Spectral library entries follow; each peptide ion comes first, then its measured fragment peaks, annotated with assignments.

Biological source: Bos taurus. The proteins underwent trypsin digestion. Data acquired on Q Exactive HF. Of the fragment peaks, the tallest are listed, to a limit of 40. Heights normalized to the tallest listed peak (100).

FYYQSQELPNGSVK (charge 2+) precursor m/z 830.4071
<peaks>
[120.081,24] = Imm-F
[129.103,29] = y1-H2O
[130.086,17] = y1-NH3
[136.076,74] = Imm-Y
[147.113,18] = y1
[175.118,21]
[181.097,18]
[186.124,14]
[212.967,30]
[237.134,15]
[257.125,50]
[275.102,14]
[283.144,79] = a2
[292.130,24] = internal YQ
[311.139,47] = b2
[328.198,29]
[356.192,29]
[444.220,100]
[572.284,15]
[583.322,11] = y6-H2O
[584.307,12] = y6-NH3
[601.330,95] = y6
[714.408,14] = y7
[742.379,12]
[743.388,13]
[812.399,13]
[843.451,18] = y8
[938.968,12]
[939.466,16]
[940.469,32]
[971.440,13]
[972.436,14]
[1058.546,55] = y10
[1069.502,17]
[1101.476,22]
[1182.580,16]
[1186.610,18] = y11
[1214.572,13]
[1349.679,20] = y12
[1712.857,11]
</peaks>
Match confidence: very high, 99%